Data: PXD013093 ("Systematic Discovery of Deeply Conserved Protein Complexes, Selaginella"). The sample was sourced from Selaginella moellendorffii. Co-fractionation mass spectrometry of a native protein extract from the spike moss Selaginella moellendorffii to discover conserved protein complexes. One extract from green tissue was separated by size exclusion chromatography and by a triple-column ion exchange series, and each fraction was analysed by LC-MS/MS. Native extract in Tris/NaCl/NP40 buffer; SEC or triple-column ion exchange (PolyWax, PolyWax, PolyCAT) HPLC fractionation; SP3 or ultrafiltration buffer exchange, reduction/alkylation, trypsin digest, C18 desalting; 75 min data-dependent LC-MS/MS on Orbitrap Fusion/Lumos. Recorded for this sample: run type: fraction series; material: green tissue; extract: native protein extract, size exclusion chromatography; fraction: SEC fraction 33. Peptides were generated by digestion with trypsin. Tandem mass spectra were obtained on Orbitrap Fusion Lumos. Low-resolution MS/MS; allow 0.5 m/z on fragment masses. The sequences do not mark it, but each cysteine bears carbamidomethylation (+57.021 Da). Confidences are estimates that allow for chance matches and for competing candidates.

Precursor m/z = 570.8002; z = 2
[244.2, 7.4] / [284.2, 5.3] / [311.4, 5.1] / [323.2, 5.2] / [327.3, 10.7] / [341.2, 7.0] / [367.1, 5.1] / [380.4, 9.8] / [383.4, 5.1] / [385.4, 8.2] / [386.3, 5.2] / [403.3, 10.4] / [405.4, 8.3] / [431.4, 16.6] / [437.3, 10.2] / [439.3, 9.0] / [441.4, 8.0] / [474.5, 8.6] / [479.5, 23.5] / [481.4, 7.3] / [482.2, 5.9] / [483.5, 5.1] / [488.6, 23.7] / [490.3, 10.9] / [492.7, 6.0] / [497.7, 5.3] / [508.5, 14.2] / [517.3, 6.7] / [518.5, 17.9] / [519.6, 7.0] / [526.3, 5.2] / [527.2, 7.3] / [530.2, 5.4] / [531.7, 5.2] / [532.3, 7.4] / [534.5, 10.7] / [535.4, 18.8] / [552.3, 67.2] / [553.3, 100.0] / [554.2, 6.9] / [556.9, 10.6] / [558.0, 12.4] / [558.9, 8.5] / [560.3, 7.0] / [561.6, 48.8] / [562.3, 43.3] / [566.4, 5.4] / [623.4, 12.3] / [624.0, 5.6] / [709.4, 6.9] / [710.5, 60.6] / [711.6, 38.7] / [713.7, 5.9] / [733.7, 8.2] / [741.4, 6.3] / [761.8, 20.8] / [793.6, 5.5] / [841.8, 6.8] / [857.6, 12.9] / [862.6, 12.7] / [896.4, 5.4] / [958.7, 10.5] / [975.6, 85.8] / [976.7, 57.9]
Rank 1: GLLFSDQTLF
ID confidence: 99%
Competing matches: nothing close
Mods: none | Share of listed intensity explained: 38% | Cleavages seen: 7 of 9 | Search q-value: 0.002 | Measured neutral mass: 1139.586 Da | Specificity: one end was not made by the enzyme
Peak annotations: 284.2 (b(3)); 380.4 (y(3)); 403.3 (a(4)); 431.4 (b(4)); 508.5 (y(4)); 518.5 (b(5)); 519.6 (b(5) iso1); 561.6 (parent-H2O^2+); 623.4 (y(5)); 710.5 (y(6)); 857.6 (y(7)); 862.6 (b(8)); 958.7 (b(9)-NH3); 975.6 (b(9)); 976.7 (b(9) iso1)